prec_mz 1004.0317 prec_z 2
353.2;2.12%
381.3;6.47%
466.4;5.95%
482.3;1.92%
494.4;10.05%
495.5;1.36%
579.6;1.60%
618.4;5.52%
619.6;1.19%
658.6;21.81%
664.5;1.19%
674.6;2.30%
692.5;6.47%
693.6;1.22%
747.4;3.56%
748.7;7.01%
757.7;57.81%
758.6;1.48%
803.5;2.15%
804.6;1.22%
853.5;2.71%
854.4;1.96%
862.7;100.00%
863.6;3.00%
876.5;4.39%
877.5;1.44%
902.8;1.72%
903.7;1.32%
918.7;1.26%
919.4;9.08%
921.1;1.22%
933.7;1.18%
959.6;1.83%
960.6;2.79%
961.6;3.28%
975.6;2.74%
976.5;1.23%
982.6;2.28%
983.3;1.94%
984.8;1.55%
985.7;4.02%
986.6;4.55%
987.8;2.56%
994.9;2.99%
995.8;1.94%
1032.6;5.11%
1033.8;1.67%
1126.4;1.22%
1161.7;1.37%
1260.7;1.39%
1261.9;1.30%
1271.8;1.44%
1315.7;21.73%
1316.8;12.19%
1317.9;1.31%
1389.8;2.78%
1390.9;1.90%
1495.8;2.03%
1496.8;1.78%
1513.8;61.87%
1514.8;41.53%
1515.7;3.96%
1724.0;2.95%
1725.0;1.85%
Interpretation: LGIPIPTPGEGVEEPMTAAK (confidence 0.99)
Chemical formula: C89H147N21O29S
Calculated monoisotopic mass: 2006.0394 Da
Explained intensity: 83%
Backbone bonds with an ion: 8 of 19
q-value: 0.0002
Protein match: Uncharacterized protein (BAE27_09290, A0A1E7YM25)
Order taken from the database: L1-G2, P6-T7, P8-V12, P15-K20
What each peak is:
862.7 y17^2
1513.8 y15
757.7 y15^2
1514.8 y15 isotope
658.6 y13^2
1315.7 y13
1316.8 y13 isotope
494.4 b5
919.4 y18^2
381.3 b4
692.5 b7
466.4 a5
618.4 y6
876.5 y8
747.4 y7
1724.0 y17
1389.8 b14
853.5 y17-H2O^2
674.6 b7-H2O
353.2 a4
1495.8 y15-H2O
1390.9 b14 isotope
1725.0 y17 isotope
877.5 y8 isotope
1260.7 b13
495.5 b5 isotope
1261.9 b13 isotope
693.6 b7 isotope
619.6 y6 isotope

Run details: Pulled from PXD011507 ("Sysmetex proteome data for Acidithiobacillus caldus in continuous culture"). The sample originates from Acidithiobacillus caldus. Sample conditions: strain: DSM 8584; genome: GCF_000175575.2; setting: axenic continuous culture, 38 °C; medium: Mackintosh basal salt medium with 5 mM potassium tetrathionate, pH 2.0. Digestion of the proteins employed trypsin. The spectra come from LTQ Orbitrap Elite, and fragmentation was by CID. Fragment m/z values are accurate only to about 0.5.